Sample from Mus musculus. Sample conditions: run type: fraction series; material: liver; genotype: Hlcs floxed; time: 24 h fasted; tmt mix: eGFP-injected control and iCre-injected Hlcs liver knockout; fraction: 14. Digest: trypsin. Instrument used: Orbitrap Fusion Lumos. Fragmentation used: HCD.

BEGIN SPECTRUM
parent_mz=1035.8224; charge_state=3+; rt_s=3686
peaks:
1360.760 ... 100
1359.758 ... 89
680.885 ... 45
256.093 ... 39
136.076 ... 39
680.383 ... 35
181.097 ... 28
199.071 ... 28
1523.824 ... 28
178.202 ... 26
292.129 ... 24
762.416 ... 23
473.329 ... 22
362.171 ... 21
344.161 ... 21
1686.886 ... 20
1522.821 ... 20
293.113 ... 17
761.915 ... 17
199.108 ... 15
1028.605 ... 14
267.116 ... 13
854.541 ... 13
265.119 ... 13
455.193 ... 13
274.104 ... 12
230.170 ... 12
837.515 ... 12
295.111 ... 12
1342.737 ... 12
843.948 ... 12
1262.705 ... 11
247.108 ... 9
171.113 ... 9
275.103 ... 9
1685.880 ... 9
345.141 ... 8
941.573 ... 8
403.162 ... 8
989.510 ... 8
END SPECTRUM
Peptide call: DTGAPTYMYEYQYYPSFSSPQRPK[+229.1629]
Confidence in the match: probable
Alternatives: none
Mods: a TMT 6/10/11-plex tag on K24
Molecular formula: C140[13C]4H202N31[15N]O43S
Theoretical neutral mass: 3104.4429 Da
Error: +0.8 ppm
Intensity explained: 92%
Cleavages seen: 10 of 23
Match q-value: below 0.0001
Protein match: Carboxylesterase 1F (Ces1f, Q91WU0)
Species: Mus musculus
Annotated peaks: {"y10 isotope": 1360.760, "y10": 1359.758, "y10 2+ isotope": 680.885, "b3-H2O": 256.093, "imm Y": 136.076, "y10 2+": 680.383, "internal PT-H2O": 181.097, "b2-H2O": 199.071, "y11 isotope": 1523.824, "internal YQ": 292.129, "y11 2+ isotope": 762.416, "y2": 473.329, "internal PTY": 362.171, "internal PTY-H2O": 344.161, "y11": 1522.821, "internal YE": 293.113, "y11 2+": 761.915, "internal PT": 199.108, "y7": 1028.605, "internal YM-CO": 267.116, "y5": 854.541, "internal TY": 265.119, "internal YQY": 455.193, "b3": 274.104, "cleaved tag": 230.170, "y5-NH3": 837.515, "internal YM": 295.111, "y10-NH3": 1342.737, "y9": 1262.705, "internal TY-H2O": 247.108, "internal PT-CO": 171.113, "internal YE-H2O": 275.103, "y12": 1685.880, "b4": 345.141, "y6": 941.573}